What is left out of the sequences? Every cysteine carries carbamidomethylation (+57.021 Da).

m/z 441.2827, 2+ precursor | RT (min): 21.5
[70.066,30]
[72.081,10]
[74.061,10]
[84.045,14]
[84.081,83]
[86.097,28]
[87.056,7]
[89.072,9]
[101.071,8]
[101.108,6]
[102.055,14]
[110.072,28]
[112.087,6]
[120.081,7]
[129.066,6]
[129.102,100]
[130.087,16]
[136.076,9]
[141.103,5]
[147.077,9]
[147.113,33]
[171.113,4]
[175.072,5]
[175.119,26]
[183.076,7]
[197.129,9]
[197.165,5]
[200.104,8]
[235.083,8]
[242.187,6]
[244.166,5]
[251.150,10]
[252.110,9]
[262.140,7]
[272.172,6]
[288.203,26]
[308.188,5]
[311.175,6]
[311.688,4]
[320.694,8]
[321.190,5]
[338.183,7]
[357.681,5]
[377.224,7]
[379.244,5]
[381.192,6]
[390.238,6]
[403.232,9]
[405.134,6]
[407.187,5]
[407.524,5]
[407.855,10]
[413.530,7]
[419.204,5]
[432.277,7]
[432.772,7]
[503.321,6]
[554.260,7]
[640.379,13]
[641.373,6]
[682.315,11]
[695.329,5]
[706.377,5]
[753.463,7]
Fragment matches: 84.081 -> imm(K-NH3); 86.097 -> imm(L/I); 101.108 -> a1; 110.072 -> imm(H); 129.102 -> y1-H2O; 130.087 -> y1-NH3; 147.113 -> y1; 242.187 -> b2; 262.140 -> y2; 311.688 -> y5-H2O^2+; 320.694 -> y5^2+; 379.244 -> b3; 390.238 -> y3; 432.277 -> precursor-H2O^2+; 432.772 -> precursor-NH3^2+; 503.321 -> y4; 640.379 -> y5; 753.463 -> y6
Matches:
* KLHLKDK (confidence 0.99)
Molecular formula: C40H72N12O10 | Precursor mass error: +1.6 ppm | Bond coverage: 6 of 6 | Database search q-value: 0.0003 | Protein's organism: Homo sapiens | Observed mass: 880.551 Da | Order taken from the database: none

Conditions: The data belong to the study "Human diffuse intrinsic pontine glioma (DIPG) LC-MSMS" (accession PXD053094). The specimen is from Homo sapiens. The sample: material: anti-Flag immunoprecipitate from whole-cell lysate; extract: Flag affinity pull-down, SDS-PAGE gel bands. Proteolysis was carried out with trypsin. Instrument: Q Exactive HF; fragmentation: HCD.